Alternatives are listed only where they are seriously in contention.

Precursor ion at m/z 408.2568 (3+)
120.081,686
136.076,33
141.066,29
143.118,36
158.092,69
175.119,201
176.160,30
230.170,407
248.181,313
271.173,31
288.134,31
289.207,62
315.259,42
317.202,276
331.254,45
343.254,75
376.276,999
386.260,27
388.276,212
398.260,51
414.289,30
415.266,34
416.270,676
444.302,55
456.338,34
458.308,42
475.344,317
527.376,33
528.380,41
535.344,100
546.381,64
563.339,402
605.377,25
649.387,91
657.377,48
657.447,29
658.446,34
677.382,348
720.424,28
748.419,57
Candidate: [TMT6plex]-SVFNAVK[TMT6plex]
ID confidence: 0.99
Modifications: a TMT 6/10/11-plex tag on the N-terminus and a TMT 6/10/11-plex tag on K7
Molecular formula: C51[13C]8H97N11[15N]2O14
Monoisotopic mass: 1221.7487 Da
Mass error: -0.1 ppm
Intensity explained: 78%
Cleavages seen: 6 of 6
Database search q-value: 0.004
Neutral mass: 1221.749 Da
Stretches of unproven order: none
Peak labels:
120.081,686 (F immonium)
136.076,33 (?)
141.066,29 (?)
143.118,36 (?)
158.092,69 (?)
175.119,201 (?)
176.160,30 (?)
230.170,407 (tag ion)
248.181,313 (?)
271.173,31 (?)
288.134,31 (?)
289.207,62 (a1)
315.259,42 (?)
317.202,276 (b1)
331.254,45 (?)
343.254,75 (?)
376.276,999 (y1)
386.260,27 (?)
388.276,212 (a2)
398.260,51 (b2-H2O)
414.289,30 (?)
415.266,34 (?)
416.270,676 (b2)
444.302,55 (?)
456.338,34 (?)
458.308,42 (?)
475.344,317 (y2)
527.376,33 (?)
528.380,41 (?)
535.344,100 (a3)
546.381,64 (y3)
563.339,402 (b3)
605.377,25 (?)
649.387,91 (a4)
657.377,48 (?)
657.447,29 (?)
658.446,34 (?)
677.382,348 (b4)
720.424,28 (a5)
748.419,57 (b5)

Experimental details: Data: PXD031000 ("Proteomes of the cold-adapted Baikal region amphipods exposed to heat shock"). Sample details: organism: Eulimnogammarus cyaneus; material: whole body; mixed conditions: heat shock (24.6 °C, 24 h), control 6 °C before and after exposition, pooled reference. Proteins were digested with trypsin. Measurements were performed with Q Exactive as the instrument. Charge deconvolution was applied to those fragments whose charge was readable.